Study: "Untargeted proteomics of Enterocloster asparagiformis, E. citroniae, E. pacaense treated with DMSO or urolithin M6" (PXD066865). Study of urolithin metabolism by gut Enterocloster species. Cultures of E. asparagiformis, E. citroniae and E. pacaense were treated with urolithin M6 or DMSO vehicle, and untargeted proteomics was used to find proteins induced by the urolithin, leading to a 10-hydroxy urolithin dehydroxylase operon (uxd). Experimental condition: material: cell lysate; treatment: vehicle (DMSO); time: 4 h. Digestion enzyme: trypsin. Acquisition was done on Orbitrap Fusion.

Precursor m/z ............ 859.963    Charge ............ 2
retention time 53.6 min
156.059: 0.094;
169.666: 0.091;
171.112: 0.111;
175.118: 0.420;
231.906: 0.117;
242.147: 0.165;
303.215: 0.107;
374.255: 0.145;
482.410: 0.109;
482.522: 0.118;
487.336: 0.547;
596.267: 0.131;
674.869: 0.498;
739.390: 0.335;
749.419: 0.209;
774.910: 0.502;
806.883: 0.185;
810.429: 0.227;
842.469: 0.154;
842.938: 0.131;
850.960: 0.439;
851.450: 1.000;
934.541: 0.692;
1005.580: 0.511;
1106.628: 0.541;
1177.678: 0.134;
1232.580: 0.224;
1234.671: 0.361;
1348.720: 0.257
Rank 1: VAAENGATAGKFDLAKR (prob. 0.99)
Mods: none; Formula: C74H123N23O24; Share of listed intensity explained: 88%; Backbone bonds with an ion: 14 of 16; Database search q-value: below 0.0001; Measured neutral mass: 1717.911 Da
Fragment ions: b2 = 171.112 | y1 = 175.118 | b3 = 242.147 | y2 = 303.215 | y3 = 374.255 | y4 = 487.336 | b7-NH3 = 596.267 | y13++ = 674.869 | y14++ = 739.390 | y6 = 749.419 | y15++ = 774.910 | y16++ = 810.429 | parent-H2O++ = 850.960 | parent-NH3++ = 851.450 | y8 = 934.541 | y9 = 1005.580 | y10 = 1106.628 | y11 = 1177.678 | b13 = 1232.580 | y12 = 1234.671 | y13 = 1348.720